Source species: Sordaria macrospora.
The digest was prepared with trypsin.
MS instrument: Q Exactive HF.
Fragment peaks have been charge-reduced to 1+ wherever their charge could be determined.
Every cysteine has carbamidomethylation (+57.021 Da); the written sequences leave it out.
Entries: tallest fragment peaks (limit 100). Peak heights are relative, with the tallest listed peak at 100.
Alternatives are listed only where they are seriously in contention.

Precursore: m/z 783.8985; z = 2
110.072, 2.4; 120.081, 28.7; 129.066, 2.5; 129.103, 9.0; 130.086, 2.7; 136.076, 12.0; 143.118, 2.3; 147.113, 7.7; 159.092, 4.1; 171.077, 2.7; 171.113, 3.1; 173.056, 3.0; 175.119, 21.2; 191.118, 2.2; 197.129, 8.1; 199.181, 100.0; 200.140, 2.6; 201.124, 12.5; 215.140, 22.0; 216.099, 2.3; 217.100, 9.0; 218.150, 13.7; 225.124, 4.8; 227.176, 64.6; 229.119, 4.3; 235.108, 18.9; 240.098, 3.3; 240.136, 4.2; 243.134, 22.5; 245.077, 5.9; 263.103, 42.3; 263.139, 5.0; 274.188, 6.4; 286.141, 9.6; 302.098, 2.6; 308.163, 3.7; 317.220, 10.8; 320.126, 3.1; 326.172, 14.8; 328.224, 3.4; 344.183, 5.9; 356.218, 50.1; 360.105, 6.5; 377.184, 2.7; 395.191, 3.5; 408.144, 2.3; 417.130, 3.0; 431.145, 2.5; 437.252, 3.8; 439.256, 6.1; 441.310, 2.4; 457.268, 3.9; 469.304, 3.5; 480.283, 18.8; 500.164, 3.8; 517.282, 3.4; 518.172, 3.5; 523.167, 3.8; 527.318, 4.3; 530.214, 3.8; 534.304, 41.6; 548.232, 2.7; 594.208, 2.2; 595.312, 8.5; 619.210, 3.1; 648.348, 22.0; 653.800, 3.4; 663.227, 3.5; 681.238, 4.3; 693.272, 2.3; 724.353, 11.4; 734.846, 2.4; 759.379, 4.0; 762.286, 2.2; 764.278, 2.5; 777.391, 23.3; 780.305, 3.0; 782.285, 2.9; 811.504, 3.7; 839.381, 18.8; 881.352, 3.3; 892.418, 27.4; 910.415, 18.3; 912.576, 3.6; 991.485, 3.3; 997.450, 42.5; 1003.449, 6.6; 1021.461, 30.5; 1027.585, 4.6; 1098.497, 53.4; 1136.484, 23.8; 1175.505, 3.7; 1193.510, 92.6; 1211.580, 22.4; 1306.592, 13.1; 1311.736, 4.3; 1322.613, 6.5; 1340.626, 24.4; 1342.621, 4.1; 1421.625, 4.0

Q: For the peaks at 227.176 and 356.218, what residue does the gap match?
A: The gap amounts to 129.042; the matching residue is glutamate (E) at residue mass 129.043.

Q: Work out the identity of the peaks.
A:
mz,ion
147.11,y1+
218.15,y2+
317.22,y3+
480.28,y4+
595.31,y5+
724.35,y6+
839.38,y7+
910.42,y8+
997.45,y9+
1098.50,y10+
1211.58,y11+
1340.63,y12+
227.18,b2+
356.22,b3+
469.30,b4+
129.10,y1-H2O+
130.09,y1-NH3+
200.14,y2-H2O+
201.12,y2-NH3+
1322.61,y12-H2O+
199.18,a2+
328.22,a3+
441.31,a4+
143.12,internal VA-CO
171.11,internal VA
197.13,internal LT-H2O
215.14,internal LT
225.12,internal IE-H2O
243.13,internal IE
245.08,internal DE
263.14,internal YV
326.17,internal ELT-H2O
344.18,internal ELT
360.11,internal DED
408.14,internal EDY
431.15,internal ADED
457.27,internal IELT
523.17,internal DEDY
136.08,Y immonium

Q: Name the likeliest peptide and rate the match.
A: LIELTSADEDYVAK
Match confidence: 99%

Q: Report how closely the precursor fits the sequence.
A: Calculation gives m/z 783.8985, hence an error of 0.0 ppm.